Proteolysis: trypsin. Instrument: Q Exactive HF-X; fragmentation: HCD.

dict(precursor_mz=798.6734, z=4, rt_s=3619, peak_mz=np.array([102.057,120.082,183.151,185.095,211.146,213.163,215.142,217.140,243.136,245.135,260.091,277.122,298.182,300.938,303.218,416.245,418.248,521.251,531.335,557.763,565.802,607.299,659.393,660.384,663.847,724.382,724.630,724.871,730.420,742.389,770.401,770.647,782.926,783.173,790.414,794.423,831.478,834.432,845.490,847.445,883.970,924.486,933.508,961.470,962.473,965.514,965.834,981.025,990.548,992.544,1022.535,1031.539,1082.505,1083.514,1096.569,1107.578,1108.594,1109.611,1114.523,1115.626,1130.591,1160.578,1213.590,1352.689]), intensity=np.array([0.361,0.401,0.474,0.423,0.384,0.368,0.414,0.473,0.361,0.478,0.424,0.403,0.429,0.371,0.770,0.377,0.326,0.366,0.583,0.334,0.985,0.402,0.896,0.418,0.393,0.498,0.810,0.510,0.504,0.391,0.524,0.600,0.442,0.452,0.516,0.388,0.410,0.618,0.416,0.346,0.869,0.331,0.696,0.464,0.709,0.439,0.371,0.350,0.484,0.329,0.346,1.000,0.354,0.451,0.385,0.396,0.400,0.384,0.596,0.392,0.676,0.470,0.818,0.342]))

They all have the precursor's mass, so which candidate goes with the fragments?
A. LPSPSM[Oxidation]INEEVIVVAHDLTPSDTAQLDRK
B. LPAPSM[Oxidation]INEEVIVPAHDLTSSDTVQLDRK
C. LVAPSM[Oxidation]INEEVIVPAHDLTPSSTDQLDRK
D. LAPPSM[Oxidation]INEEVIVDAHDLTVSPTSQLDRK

It is A, LPSPSM[Oxidation]INEEVIVVAHDLTPSDTAQLDRK. How many b and y ions match? 19 for A, 6 for B, 6 for C and 7 for D.

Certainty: probable, 95%
Peak identities: 102.057 imm(E); 183.151 a2; 185.095 internal PS; 211.146 b2; 213.163 internal VI; 215.142 internal LT; 298.182 b3; 303.218 y2; 416.245 y7 2+; 418.248 y3; 531.335 y4; 565.802 y10 2+; 659.393 y5; 724.382 b7-H2O; 730.420 y6; 742.389 b7; 770.401 y28 4+; 770.647 y28 4+ M+1; 790.414 y14-NH3 2+; 794.423 parent-NH3 4+; 831.478 y7; 834.432 y15 2+; 883.970 y16 2+; 924.486 y17-H2O 2+; 933.508 y17 2+; 965.514 y26 3+; 981.025 b18 2+; 1022.535 b19-H2O 2+; 1031.539 b19 2+; 1114.523 b10; 1130.591 y10; 1213.590 b11